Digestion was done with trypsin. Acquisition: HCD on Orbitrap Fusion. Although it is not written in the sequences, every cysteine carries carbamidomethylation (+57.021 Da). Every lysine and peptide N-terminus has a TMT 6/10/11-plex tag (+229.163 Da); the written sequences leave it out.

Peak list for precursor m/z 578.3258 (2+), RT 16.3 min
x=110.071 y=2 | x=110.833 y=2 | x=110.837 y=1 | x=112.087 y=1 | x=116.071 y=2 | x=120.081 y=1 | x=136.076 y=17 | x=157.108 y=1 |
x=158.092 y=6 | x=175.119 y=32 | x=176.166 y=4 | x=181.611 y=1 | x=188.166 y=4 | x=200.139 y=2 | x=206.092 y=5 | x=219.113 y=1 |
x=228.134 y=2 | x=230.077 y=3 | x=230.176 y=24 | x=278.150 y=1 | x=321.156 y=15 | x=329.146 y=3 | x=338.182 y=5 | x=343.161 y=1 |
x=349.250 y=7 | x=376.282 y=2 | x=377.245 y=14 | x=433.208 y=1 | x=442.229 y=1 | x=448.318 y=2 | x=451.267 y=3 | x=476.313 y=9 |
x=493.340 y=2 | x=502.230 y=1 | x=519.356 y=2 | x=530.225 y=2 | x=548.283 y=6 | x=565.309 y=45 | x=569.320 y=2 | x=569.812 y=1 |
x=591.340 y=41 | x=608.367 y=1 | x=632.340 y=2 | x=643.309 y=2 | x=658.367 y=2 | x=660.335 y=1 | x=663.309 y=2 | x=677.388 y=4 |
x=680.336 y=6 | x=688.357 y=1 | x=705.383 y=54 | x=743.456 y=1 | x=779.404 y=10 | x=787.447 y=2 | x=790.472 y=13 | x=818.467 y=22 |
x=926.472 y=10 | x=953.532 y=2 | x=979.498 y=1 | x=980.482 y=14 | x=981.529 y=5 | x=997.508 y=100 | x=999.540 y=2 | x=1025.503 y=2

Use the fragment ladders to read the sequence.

For precursor m/z 578.3258 and charge 2+: neutral mass 1154.637 Da.

y series, reading in from the C-terminus, initial value water plus a proton (19.018):
y1 175.119: +156.101 = R
y2 338.182: +163.063 = Y
y3 451.267: +113.085 = L/I
y4 565.309: +114.042 = N
y5 680.336: +115.027 = D
y6 779.404: +99.068 = V
From the last y ion to the whole peptide (MH+): 376.24 = F with the terminal +229.16

b ions in order from the N-terminus, measured from a proton (1.007):
b1 377.245: +376.238 = F with the terminal +229.16
b2 476.313: +99.068 = V
b3 591.340: +115.027 = D
b4 705.383: +114.043 = N
b5 818.467: +113.084 = L/I
b6 981.529: +163.062 = Y
End of the b ladder to MH+ - H2O: 156.10 = R

The sequence assigned to this spectrum is FVDNIYR, and its computed mass is 1154.629 Da. The ladders do not distinguish L from I.

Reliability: firm
Annotation: 705.383: b4, 565.309: y4, 591.340: b3, 175.119: y1, 818.467: b5, 136.076: immonium Y, 321.156: y2-NH3, 377.245: b1, 790.472: a5, 779.404: y6, 476.313: b2, 349.250: a1, 158.092: y1-NH3, 680.336: y5, 548.283: y4-NH3, 981.529: b6, 338.182: y2, 677.388: a4, 451.267: y3, 329.146: int(VDN), 230.077: int(DN), 953.532: a6, 448.318: a2, 569.320: precursor-H2O++, 200.139: int(NI-CO), 228.134: int(NI), 663.309: y5-NH3, 688.357: b4-NH3, 112.087: immonium R-NH3, 343.161: int(DNI), 157.108: y1-H2O, 569.812: precursor-NH3++, 442.229: int(VDNI), 120.081: immonium F